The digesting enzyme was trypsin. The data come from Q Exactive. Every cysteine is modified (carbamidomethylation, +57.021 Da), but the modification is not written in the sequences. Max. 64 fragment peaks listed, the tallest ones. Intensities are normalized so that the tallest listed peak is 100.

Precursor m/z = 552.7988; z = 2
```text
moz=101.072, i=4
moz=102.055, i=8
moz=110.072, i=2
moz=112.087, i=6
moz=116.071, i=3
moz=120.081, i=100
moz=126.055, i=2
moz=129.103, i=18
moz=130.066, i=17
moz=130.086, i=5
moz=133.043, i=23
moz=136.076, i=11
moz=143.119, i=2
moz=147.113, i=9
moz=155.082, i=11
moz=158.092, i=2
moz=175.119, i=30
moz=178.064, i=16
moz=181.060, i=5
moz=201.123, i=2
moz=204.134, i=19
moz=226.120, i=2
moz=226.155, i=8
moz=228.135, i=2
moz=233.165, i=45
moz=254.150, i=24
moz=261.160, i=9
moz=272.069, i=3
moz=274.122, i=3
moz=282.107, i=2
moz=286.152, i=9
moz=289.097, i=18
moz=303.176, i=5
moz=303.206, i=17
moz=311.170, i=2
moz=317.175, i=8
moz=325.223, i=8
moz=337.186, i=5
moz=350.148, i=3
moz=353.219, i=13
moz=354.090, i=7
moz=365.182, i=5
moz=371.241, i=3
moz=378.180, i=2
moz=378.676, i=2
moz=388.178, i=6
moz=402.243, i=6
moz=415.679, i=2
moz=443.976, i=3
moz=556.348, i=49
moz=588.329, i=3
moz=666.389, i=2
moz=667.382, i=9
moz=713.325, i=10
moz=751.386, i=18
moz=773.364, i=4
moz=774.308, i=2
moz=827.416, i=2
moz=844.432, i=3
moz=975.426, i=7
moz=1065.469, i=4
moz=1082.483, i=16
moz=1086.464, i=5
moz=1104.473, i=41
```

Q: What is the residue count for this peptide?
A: It has 10 residues.

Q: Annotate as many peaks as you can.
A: imm Q (101.072), imm F (120.081), y1-H2O+ (129.103), y1-NH3+ (130.086), imm C(cam) (133.043), y1+ (147.113), y2+ (204.134), a2+ (233.165), int(PGV) (254.150), b2+ (261.160), y3+ (303.206), int(PGVV) (353.219), y6+ (556.348), y7-NH3+ (667.382), y8-NH3+ (827.416), y8+ (844.432)

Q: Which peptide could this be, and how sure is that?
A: FLCQPGVVGK
Match probability: 99%
Other possibilities: none close

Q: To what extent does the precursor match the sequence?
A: m/z (calc) = 552.7972; error = +3.0 ppm.

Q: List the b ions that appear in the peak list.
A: b2.

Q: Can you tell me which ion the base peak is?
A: The annotation at m/z 120.081 is imm F, which stands for the immonium ion of phenylalanine.